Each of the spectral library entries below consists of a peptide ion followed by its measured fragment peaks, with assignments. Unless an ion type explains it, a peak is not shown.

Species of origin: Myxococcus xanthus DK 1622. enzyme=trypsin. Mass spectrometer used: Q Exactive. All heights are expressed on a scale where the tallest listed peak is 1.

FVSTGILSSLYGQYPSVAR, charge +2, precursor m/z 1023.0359
175.1191:0.186 "y1"
187.1079:0.046 "internal VS"
219.1494:0.345 "a2"
228.0983:0.086 "internal STG-H2O"
246.1091:0.080 "internal STG"
246.1562:0.138 "y2"
247.1438:0.210 "b2"
272.1612:0.092 "internal TGI"
316.1647:0.062 "b3-H2O"
334.1763:0.121 "b3"
359.1929:0.126 "internal STGI"
417.2135:0.042 "b4-H2O"
474.2343:0.066 "b5-H2O"
492.2468:0.104 "b5"
512.2844:0.043 "y5-NH3"
529.3096:0.625 "y5"
577.3367:0.110 "a6"
587.3173:0.081 "b6-H2O"
605.3294:0.090 "b6"
692.3735:0.308 "y6"
718.4162:0.051 "b7"
820.4334:0.108 "y7"
877.4529:0.668 "y8"
892.4753:0.077 "b9"
1040.5164:0.720 "y9"
1153.5977:0.309 "y10"
1240.6323:0.501 "y11"
1310.6479:0.045 "y12-NH3"
1327.6658:1.000 "y12"
1422.7354:0.042 "y13-H2O"
1440.7496:0.821 "y13"
1553.8341:0.113 "y14"
1610.8582:0.176 "y15"
1711.9132:0.057 "y16"
1798.9343:0.141 "y17"
Confidence in the match: secure, 99%

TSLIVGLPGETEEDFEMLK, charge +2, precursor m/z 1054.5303
201.1230:0.045 "internal SL"
211.1441:0.035 "internal LP"
213.1598:0.034 "internal IV"
270.1818:0.046 "internal IVG"
284.1248:0.037 "internal PGE"
284.1603:0.307 "b3-H2O"
302.1710:0.240 "b3"
314.2068:0.057 "internal SLI"
387.2602:0.078 "a4"
415.2554:0.167 "b4"
496.3127:0.048 "b5-H2O"
543.3496:0.052 "a6"
553.3335:0.161 "b6-H2O"
571.3461:0.129 "b6"
643.2560:0.036 "internal PGETEE"
666.4156:0.071 "b7-H2O"
667.3378:0.089 "y5"
684.4302:0.040 "b7"
712.8157:0.100 "y12^2"
782.3782:0.051 "y6"
911.4111:0.044 "y7"
1141.5046:0.054 "y9"
1327.5767:0.049 "y11"
1406.6133:0.041 "y12-H2O"
1424.6240:1.000 "y12"
1537.7042:0.053 "y13"
1594.7303:0.280 "y14"
1693.8204:0.159 "y15"
Confidence in the match: secure, 99%

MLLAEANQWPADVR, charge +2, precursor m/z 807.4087
157.1337:0.088 "internal LA-CO"
159.0920:0.093 "imm. W"
175.1188:0.366 "y1"
185.1285:0.160 "internal LA"
199.1804:0.117 "internal LL-CO"
201.0871:0.079 "internal AE"
217.1368:0.782 "a2"
227.1746:0.115 "internal LL"
243.1104:0.030 "internal NQ"
245.1317:0.874 "b2"
272.1241:0.054 "internal AEA"
274.1872:1.000 "y2"
298.2132:0.031 "internal LLA"
358.2153:0.310 "b3"
389.2141:0.033 "y3"
429.2513:0.101 "b4"
460.2523:0.032 "y4"
557.3036:0.839 "y5"
798.4082:0.060 "p-H2O^2"
871.4396:0.204 "b8"
968.4664:0.031 "y8-NH3"
985.4802:0.309 "y8"
1039.5032:0.031 "b9-H2O"
1056.5178:0.446 "y9"
1167.5543:0.031 "y10-H2O"
1168.5441:0.032 "y10-NH3"
1185.5668:0.361 "y10"
1256.6010:0.384 "y11"
1369.6849:0.185 "y12"
Confidence in the match: secure, 99%

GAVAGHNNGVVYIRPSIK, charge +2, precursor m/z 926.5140
228.1335:0.606 "b3"
252.1096:0.110 "internal HN"
266.1252:0.113 "internal AGH"
299.1707:0.098 "b4"
444.2803:0.405 "y4"
465.2573:0.511 "a6"
493.2531:0.638 "b6"
600.3868:0.512 "y5"
607.2952:0.381 "b7"
713.4697:0.238 "y6"
721.3403:0.153 "b8"
748.9189:0.424 "y13^2"
777.4283:0.412 "y14^2"
812.9501:0.320 "y15^2"
853.9586:0.106 "y16-NH3^2"
876.5302:0.621 "y7"
877.4175:0.151 "b10"
917.5108:0.115 "p-H2O^2"
918.0098:0.515 "p-NH3^2"
975.5974:0.758 "y8"
1131.6858:0.375 "y10"
1139.5665:0.106 "b12"
1245.7291:0.491 "y11"
1252.6530:0.127 "b13"
1342.7367:0.113 "y12-NH3"
1359.7749:1.000 "y12"
1553.8577:0.270 "y14"
Confidence in the match: secure, 99%

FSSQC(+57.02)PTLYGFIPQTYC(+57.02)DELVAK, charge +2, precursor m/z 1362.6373
216.0977:0.035 "internal SQ"
218.1497:0.032 "y2"
226.1183:0.024 "internal PQ"
235.1072:0.023 "b2"
289.0956:0.020 "internal QC(+57.02)"
312.1925:0.026 "internal PTL"
317.2187:0.028 "y3"
376.1262:0.032 "internal SQC(+57.02)"
450.1976:0.033 "b4"
463.1578:0.019 "internal SSQC(+57.02)"
490.2295:0.027 "internal PQTY"
559.3446:0.029 "y5"
610.2301:0.079 "b5"
765.2877:0.078 "internal PQTYC(+57.02)D"
834.4014:0.070 "y7"
903.4075:0.027 "b8-H2O"
921.4103:0.033 "b8"
997.4680:0.030 "y8"
1084.4799:0.057 "b9"
1288.5775:0.070 "b11"
1305.6067:0.023 "y11-H2O"
1323.6256:1.000 "y11"
1383.6227:0.023 "b12-H2O"
1401.6553:0.030 "b12"
1436.7095:0.145 "y12"
1583.7842:0.035 "y13"
1640.8005:0.324 "y14"
1803.8600:0.233 "y15"
1916.9592:0.023 "y16"
2097.0527:0.024 "y18-H2O"
2115.0730:0.133 "y18"
Confidence in the match: secure, 99%